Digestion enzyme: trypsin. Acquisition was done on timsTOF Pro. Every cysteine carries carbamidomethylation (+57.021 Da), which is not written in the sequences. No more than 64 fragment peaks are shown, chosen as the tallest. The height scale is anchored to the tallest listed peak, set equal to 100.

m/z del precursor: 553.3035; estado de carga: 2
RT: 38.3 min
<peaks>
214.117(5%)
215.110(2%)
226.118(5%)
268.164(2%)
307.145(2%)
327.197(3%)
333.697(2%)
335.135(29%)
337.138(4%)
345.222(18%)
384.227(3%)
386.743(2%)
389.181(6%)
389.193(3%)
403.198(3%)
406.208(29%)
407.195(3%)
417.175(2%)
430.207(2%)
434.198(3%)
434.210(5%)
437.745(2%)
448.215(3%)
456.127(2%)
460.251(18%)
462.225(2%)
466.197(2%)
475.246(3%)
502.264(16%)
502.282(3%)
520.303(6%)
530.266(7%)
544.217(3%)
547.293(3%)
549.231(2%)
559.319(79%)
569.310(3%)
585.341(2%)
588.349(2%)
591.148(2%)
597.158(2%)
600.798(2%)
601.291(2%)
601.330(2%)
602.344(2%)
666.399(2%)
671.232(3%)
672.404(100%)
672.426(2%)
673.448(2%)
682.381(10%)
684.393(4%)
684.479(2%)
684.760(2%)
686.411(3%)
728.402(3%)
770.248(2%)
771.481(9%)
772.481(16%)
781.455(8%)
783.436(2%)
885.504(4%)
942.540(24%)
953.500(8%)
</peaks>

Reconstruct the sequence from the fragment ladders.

The uncharged mass of the precursor at m/z 553.3035 (2+) is 1104.592 Da.

Reading from the C-terminal end, the y series starts at water plus a proton (19.018):
y 345.222: +326.204 = unidentified residues
y 460.251: +115.029 = D
y 559.319: +99.068 = V
y 672.404: +113.085 = L/I
y 771.481: +99.077 = V
y 885.504: +114.023 = N
y 942.540: +57.036 = G
MH+ minus the last y ion: 163.06 = Y

We read the b series from the N-terminus, starting from a proton (1.007):
b 335.135: +334.128 = unidentified residues
b 434.198: +99.063 = V
b 547.293: +113.095 = L/I

These singly charged ions give only part of the sequence: YGNVLVD[326.204 Da]. Mass does not tell L from I, so L stands for either.

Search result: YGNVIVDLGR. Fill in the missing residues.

The gap of 326.204 is LGR, calculated 326.207.
Calculated mass 1104.593 Da; observed 1104.592 Da.

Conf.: firm
Annotation: internal NV 214.117, y2-NH3 215.110, a3 307.145, b3 335.135, y3 345.222, internal GNVI 384.227, a4 406.208, b4-NH3 417.175, b4 434.198, y4 460.251, b5-NH3 530.266, b5 547.293, y5 559.319, y6 672.404, y7 771.481, y8 885.504, y9 942.540